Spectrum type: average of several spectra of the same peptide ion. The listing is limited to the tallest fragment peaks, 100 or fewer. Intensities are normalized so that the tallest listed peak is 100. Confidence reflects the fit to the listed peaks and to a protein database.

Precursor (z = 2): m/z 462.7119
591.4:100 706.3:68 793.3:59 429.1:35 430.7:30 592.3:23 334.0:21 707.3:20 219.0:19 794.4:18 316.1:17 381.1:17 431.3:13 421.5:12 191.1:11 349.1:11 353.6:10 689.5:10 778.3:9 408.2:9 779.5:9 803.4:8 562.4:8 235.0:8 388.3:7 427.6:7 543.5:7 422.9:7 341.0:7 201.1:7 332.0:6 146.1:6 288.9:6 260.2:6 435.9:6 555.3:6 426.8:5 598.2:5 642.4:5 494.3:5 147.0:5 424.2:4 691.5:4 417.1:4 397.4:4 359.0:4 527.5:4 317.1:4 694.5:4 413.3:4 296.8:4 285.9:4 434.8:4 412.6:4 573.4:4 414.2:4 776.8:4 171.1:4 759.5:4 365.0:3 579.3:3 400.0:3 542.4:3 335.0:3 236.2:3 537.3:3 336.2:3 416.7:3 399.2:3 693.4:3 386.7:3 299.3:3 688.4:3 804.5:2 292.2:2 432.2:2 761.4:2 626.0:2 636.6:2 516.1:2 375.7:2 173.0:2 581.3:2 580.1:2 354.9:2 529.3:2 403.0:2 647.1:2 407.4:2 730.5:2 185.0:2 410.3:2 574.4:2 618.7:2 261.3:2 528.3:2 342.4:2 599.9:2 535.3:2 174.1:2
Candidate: MSDPSM(ox)IK
Probability: 0.99
Modified residues: oxidation on M6 | Elemental formula: C37H65N9O14S2 | Theoretical neutral mass: 923.4092 Da | Matched intensity: 48%
Ion assignments: 191.1 (a2), 201.1 (b2-H2O), 219.0 (b2), 260.2 (y2), 316.1 (b3-H2O), 334.0 (b3), 353.6 (y6 2+), 494.3 (y4), 591.4 (y5), 592.3 (y5 iso1), 706.3 (y6), 707.3 (y6 iso1), 778.3 (b7), 793.3 (y7), 794.4 (y7 iso1)

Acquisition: Species sampled: Schizosaccharomyces pombe. Fragmentation = CID. Expect fragment mass errors of up to 0.5 m/z.